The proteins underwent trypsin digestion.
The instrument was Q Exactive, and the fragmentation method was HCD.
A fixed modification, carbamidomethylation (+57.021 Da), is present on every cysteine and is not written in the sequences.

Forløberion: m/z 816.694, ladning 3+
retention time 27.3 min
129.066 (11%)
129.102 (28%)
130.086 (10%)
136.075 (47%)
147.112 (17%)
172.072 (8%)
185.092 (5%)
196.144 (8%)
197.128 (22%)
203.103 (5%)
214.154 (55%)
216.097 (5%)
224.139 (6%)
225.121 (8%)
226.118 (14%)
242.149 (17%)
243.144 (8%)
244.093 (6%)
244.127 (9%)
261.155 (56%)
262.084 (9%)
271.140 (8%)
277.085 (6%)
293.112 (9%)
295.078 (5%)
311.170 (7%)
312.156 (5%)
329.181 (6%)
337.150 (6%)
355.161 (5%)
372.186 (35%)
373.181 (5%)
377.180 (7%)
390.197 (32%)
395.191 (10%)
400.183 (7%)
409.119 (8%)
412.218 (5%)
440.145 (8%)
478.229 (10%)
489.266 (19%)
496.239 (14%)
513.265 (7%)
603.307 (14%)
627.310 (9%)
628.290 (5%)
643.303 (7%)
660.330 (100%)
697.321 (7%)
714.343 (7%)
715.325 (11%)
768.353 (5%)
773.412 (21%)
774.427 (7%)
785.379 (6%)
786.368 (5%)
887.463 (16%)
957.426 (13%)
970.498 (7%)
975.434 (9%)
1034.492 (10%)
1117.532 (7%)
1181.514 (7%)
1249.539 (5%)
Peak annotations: 147.112 y1, 261.155 y2, 390.197 y3, 489.266 y4, 603.307 y5, 660.330 y6, 773.412 y7, 887.463 y8, 1034.492 y9, 242.149 b2, 329.181 b3, 975.434 b10, 129.102 y1-H2O, 130.086 y1-NH3, 243.144 y2-H2O, 244.127 y2-NH3, 372.186 y3-H2O, 643.303 y6-NH3, 970.498 y9-CH4SO, 1117.532 y10-CH4SO, 224.139 b2-H2O, 225.121 b2-NH3, 311.170 b3-H2O, 312.156 b3-NH3, 412.218 b4-H2O, 513.265 b5-H2O, 627.310 b6-H2O, 628.290 b6-NH3, 714.343 b7-H2O, 715.325 b7-NH3, 785.379 b8-H2O, 786.368 b8-NH3, 957.426 b10-H2O, 1249.539 b12-H2O, 214.154 a2, 129.066 int AG, 172.072 int GN, 185.092 int TT-H2O, 203.103 int TT, 216.097 int TN, 244.093 int EN, 262.084 int M(ox)N, 271.140 int GNV, 277.085 int EM(ox), 293.112 int YE, 295.078 int M(ox)M(ox), 400.183 int GNVE, 409.119 int M(ox)M(ox)N, 440.145 int YEM(ox), 136.075 immonium Y
Plausible peptides:
1. QISTTNSAGDYEM(ox)M(ox)NIGNVENK (prob. 99%)
Explained intensity: 85%
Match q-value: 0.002
Order not fixed by the main ion series: Q1-I2, T4-D10, Y11-M13